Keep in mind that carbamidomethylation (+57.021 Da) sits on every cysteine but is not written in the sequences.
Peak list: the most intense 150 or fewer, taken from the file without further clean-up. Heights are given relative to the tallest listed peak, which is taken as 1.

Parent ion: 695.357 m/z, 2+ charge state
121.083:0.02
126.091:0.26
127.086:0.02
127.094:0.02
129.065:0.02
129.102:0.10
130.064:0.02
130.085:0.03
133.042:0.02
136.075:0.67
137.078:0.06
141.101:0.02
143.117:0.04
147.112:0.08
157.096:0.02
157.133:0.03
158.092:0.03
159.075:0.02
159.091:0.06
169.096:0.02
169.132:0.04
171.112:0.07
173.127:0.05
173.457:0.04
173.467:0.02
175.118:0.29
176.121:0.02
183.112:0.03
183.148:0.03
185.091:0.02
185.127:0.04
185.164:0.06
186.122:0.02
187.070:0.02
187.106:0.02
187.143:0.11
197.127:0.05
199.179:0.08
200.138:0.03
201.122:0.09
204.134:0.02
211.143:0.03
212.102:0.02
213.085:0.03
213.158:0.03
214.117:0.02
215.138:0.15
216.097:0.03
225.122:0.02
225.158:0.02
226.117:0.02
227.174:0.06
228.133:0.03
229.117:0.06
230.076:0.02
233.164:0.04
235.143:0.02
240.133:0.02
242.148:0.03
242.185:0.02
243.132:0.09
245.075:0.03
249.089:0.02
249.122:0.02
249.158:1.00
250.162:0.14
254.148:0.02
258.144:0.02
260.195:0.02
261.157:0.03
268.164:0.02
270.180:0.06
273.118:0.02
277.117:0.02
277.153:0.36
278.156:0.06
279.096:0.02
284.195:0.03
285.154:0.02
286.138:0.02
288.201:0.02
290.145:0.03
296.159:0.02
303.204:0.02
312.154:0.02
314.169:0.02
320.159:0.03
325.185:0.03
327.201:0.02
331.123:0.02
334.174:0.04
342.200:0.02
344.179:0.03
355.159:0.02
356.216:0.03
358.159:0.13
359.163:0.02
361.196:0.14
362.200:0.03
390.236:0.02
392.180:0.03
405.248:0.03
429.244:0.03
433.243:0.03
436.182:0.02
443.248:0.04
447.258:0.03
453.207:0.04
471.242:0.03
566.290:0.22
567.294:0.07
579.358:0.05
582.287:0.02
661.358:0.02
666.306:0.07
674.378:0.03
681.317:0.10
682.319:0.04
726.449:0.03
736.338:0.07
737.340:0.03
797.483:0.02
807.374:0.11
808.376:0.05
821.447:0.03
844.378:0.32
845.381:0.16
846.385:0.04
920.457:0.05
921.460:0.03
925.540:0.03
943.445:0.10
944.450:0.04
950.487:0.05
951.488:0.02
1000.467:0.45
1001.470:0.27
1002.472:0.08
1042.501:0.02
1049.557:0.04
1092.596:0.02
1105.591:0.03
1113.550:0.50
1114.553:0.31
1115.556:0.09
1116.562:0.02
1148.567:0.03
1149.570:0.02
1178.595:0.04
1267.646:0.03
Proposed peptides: {"YILGVYDLYDR": "very strong, 99%"}
Modified residues: none
Molecular formula: C66H96N14O19
Calculated monoisotopic mass: 1388.6976 Da
Intensity explained: 63%
Backbone bonds with an ion: 9 of 10
Neutral mass: 1388.699 Da
Order not fixed by the main ion series: Y1-I2
Annotation:
  175.118 y1
  290.145 y2
  453.207 y3
  566.290 y4
  681.317 y5
  844.378 y6
  943.445 y7
  1000.467 y8
  1113.550 y9
  277.153 b2
  390.236 b3
  447.258 b4
  158.092 y1-NH3
  273.118 y2-NH3
  436.182 y3-NH3
  429.244 b4-H2O
  249.158 a2
  129.102 internal GV-CO
  143.117 internal LG-CO
  157.096 internal GV
  171.112 internal LG
  199.179 internal IL-CO
  201.122 internal DL-CO
  227.174 internal IL
  229.117 internal DL
  270.180 internal LGV
  279.096 internal YD
  284.195 internal ILG
  320.159 internal GVY
  392.180 internal YDL
  433.243 internal LGVY
  136.075 imm Y
  137.078 imm Y M+1
  176.121 y1 M+1
  250.162 a2 M+1
  278.156 b2 M+1
  567.294 y4 M+1
  682.319 y5 M+1
  845.381 y6 M+1
  846.385 y6 M+2
  944.450 y7 M+1
  1001.470 y8 M+1
  1002.472 y8 M+2
  1114.553 y9 M+1
  1115.556 y9 M+2
  1116.562 y9 M+3

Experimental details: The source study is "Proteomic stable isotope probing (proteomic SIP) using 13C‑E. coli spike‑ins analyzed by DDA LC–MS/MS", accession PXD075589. Recorded for this sample: organism: mouse gut microbiome with Escherichia coli spike-in; material: feces peptides spiked with E. coli peptides; treatment: 13C-labeled E. coli peptide spike-in; dose: 50 atom% 13C. Enzymatic digestion was performed using trypsin. Instrument and fragmentation method: Orbitrap Fusion, HCD.